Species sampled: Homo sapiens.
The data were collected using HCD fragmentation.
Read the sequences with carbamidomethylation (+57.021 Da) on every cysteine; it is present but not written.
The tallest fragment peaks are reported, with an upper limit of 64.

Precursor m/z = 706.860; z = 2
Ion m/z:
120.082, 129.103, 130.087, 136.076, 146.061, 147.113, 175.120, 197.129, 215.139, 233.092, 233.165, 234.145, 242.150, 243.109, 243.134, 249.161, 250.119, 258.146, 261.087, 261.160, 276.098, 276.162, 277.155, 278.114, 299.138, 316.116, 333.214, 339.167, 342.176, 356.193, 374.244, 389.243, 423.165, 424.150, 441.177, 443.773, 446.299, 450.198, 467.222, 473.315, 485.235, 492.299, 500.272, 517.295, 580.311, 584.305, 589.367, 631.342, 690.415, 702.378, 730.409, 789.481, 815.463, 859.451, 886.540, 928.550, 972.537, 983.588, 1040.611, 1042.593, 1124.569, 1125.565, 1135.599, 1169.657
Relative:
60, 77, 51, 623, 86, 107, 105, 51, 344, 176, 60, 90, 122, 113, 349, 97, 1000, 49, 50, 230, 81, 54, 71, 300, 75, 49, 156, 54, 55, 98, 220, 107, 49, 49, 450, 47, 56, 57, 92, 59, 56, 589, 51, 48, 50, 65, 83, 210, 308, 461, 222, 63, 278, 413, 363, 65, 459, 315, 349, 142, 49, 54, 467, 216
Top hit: NYYLEVNQLEK (prob. 0.99)
Mods: none
Theoretical neutral mass: 1411.6983 Da
Matched intensity: 53%
Bonds covered: 8 of 10
Protein match: Lumican (LUM, P51884)
Residues: 278-288
Observed mass: 1411.705 Da
Ion assignments:
250.119 a_2
136.076 immonium Y
1135.599 y_9
972.537 y_8
441.177 b_3
859.451 y_7
243.134 internal-LE
215.139 internal-LE-CO
278.114 b_2
730.409 y_6
631.342 y_5
242.150 internal-QL
243.109 internal-NQ
389.243 y_3
147.113 y_1
356.193 internal-NQL
249.161 internal-YL-CO
129.103 y_1-H2O
277.155 internal-YL
485.235 internal-NQLE
342.176 internal-VNQ
130.087 y_1-NH3
500.272 y_4-NH3
261.087 b_2-NH3
258.146 y_2-H2O
424.150 b_3-NH3
423.165 b_3-H2O
517.295 y_4